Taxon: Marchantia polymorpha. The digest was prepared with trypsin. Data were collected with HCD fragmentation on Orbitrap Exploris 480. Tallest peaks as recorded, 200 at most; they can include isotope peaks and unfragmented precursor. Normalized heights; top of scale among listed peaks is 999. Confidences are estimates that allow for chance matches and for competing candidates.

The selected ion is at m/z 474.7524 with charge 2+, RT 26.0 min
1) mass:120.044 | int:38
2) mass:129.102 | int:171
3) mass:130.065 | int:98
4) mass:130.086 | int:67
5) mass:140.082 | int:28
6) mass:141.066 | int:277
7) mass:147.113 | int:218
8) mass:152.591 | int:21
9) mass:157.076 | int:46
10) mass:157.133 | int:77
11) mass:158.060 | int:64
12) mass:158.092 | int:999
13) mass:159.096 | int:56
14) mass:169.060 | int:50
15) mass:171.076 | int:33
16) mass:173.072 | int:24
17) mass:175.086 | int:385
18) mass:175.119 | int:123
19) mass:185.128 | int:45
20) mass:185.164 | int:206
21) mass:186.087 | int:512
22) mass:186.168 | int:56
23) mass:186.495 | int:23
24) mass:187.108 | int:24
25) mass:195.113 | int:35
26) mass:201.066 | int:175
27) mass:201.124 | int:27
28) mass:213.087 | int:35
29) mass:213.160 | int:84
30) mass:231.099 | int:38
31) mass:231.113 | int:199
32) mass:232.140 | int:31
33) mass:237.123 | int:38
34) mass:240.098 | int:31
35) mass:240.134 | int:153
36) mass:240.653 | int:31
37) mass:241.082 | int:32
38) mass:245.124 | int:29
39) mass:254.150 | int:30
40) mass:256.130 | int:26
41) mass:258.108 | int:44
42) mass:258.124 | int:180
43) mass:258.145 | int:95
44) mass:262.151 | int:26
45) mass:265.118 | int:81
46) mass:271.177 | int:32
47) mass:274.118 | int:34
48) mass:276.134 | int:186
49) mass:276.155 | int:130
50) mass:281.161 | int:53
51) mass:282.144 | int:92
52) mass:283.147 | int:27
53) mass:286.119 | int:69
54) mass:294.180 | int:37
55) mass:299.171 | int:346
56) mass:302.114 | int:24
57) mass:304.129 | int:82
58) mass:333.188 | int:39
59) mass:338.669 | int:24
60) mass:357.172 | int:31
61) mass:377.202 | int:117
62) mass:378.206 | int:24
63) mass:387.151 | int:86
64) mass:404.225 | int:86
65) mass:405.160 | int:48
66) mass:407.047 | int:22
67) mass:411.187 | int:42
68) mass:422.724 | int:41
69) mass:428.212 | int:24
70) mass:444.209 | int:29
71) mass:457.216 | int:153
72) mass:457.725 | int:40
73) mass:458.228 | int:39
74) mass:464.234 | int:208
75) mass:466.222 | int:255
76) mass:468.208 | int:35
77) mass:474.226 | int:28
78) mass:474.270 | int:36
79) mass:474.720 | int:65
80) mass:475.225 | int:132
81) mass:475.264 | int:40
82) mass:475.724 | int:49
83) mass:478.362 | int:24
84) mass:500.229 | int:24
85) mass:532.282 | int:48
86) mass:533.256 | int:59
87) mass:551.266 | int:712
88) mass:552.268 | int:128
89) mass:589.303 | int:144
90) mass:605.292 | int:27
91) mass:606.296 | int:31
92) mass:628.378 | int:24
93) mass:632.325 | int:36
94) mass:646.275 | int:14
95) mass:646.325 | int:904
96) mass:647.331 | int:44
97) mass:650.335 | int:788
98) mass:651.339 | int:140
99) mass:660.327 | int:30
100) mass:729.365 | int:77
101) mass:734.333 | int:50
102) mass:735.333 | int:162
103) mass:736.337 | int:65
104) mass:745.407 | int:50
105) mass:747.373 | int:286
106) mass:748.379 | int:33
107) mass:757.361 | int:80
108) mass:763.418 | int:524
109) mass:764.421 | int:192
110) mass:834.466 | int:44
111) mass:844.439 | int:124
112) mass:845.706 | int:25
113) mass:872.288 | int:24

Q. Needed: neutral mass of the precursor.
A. Subtract 1.00728 from the m/z and multiply the result by 2: 947.490 Da.

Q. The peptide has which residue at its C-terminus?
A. K, that is, lysine.

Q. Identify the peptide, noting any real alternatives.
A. NALVSSTEK [99%]

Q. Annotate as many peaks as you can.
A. 129.102 is y1-H2O, 130.086 is y1-NH3, 147.113 is y1, 157.133 is AL-CO internal, 158.092 is a2, 159.096 is a2 isotope, 169.060 is b2-NH3, 185.128 is AL internal, 185.164 is LV-CO internal, 186.087 is b2, 186.168 is LV-CO internal isotope, 187.108 is VS internal, 213.087 is TE-H2O internal, 213.160 is LV internal, 231.099 is TE internal, 258.145 is y2-H2O, 271.177 is a3, 276.134 is y5++, 276.155 is y2, 281.161 is b3-H2O, 282.144 is b3-NH3, 283.147 is b3-NH3 isotope, 299.171 is b3, 377.202 is y3, 378.206 is y3 isotope, 405.160 is SSTE internal, 464.234 is y4, 533.256 is y5-H2O, 551.266 is y5, 552.268 is y5 isotope, 632.325 is y6-H2O, 650.335 is y6, 651.339 is y6 isotope, 745.407 is y7-H2O, 763.418 is y7, 764.421 is y7 isotope

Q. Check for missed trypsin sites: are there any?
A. Zero missed sites.